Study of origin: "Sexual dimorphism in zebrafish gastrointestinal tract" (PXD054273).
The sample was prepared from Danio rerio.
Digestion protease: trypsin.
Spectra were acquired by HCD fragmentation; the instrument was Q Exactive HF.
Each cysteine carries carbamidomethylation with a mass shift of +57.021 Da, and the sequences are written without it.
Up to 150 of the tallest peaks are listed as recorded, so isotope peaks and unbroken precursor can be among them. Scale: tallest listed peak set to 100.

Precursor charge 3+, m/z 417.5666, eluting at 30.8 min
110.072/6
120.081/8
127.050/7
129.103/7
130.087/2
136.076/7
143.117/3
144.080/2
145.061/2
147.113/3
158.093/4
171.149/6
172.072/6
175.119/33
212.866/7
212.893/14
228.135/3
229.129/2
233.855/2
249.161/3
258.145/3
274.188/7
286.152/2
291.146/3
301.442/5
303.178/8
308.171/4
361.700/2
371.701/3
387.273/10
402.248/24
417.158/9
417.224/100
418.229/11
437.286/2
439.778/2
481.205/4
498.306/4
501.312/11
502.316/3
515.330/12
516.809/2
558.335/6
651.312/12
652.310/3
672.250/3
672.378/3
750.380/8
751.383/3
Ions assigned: {"175.119": "y1", "303.178": "y2", "402.248": "y3", "501.312": "y4", "308.171": "b3", "651.312": "b6", "750.380": "b7", "158.093": "y1-NH3", "286.152": "y2-NH3", "143.117": "a2", "228.135": "int VQ", "481.205": "int HLDD", "110.072": "H immonium", "502.316": "y4 M+1", "652.310": "b6 M+1", "751.383": "b7 M+1"}
Match: AVHLDDVVVQR
Probability correct: 99%
Modifications: none | Molecular formula: C54H91N17O17 | Calculated mass: 1249.6779 Da | Precursor error: +0.1 ppm | Share of listed intensity explained: 33% | Bond coverage: 6 of 10 | Order not shown by the fragments: A1-H3, L4-D6